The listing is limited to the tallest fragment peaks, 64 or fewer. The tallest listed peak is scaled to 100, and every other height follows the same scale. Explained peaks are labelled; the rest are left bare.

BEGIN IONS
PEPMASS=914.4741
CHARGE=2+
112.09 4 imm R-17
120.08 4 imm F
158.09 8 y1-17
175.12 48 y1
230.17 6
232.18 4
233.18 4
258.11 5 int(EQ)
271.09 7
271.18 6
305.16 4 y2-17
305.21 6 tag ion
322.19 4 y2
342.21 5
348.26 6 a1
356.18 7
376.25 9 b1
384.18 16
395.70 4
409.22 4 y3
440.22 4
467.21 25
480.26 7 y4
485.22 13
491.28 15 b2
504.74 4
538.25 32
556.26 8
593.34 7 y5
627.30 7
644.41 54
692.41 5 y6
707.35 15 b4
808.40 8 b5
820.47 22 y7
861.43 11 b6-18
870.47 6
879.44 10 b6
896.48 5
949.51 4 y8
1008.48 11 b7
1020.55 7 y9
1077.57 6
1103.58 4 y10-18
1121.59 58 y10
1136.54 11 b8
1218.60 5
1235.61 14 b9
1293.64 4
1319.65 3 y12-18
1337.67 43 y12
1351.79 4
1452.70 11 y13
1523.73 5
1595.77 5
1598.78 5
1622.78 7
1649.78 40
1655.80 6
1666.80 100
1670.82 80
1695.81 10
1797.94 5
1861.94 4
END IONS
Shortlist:
* (+304.21)-ADTDTAEQVIASFR [firm]
Molecular formula: C72[13C]7H127N19[15N]2O28 | Monoisotopic mass: 1826.9335 Da | Precursor mass error: +0.1 ppm | Explained intensity: 42% | Backbone bonds with an ion: 12 of 13 | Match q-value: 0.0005 | Organism: Homo sapiens | Stretches of unproven order: T3-D4

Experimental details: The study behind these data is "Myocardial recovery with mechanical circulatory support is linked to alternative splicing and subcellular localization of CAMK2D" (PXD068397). The material is from Homo sapiens. The protease used was trypsin. Instrument of acquisition: Q Exactive HF-X. The software merged each recognised isotope cluster into one peak at charge 1.